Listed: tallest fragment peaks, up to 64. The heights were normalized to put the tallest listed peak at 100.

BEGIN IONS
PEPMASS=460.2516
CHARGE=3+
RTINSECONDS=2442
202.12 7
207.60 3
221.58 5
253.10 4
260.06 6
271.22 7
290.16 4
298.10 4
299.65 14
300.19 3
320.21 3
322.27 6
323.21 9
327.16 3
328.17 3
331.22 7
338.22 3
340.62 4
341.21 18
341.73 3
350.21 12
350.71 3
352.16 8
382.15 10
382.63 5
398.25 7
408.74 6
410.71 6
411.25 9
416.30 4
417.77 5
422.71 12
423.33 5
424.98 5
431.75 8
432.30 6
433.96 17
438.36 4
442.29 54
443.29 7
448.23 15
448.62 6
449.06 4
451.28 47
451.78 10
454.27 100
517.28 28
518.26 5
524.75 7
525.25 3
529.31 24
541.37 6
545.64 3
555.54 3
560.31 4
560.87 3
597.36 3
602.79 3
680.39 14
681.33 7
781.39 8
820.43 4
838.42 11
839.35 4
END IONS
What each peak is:
299.65  b3²⁺
331.22  y3
350.21  b4²⁺
382.15  y7-H2O²⁺
422.71  b5-H2O²⁺
431.75  b5²⁺
442.29  b1
451.28  b6-H2O²⁺
454.27  parent-H2O³⁺
517.28  y5
518.26  y5 isotope
524.75  b7²⁺
541.37  b2
602.79  b9²⁺
680.39  y6
781.39  y7
838.42  y8
839.35  y8 isotope
Putative peptide: [TMTpro]-HVGTYGEVGR
P(correct): 99%
Chemical formula: C54[13C]7H96N16[15N]2O18
Explained intensity: 55%
Backbone bonds with an ion: 7 of 9
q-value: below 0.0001
Protein's organism: Streptomyces formicae
Neutral mass: 1377.733 Da

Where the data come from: Origin (species): Streptomyces formicae. Sample details: material: whole-cell biomass; medium: SFM agar; time: 5 days growth. For digestion, trypsin was used. These are CID spectra acquired on Orbitrap Eclipse. MS2 resolution: low (0.5 m/z tolerance).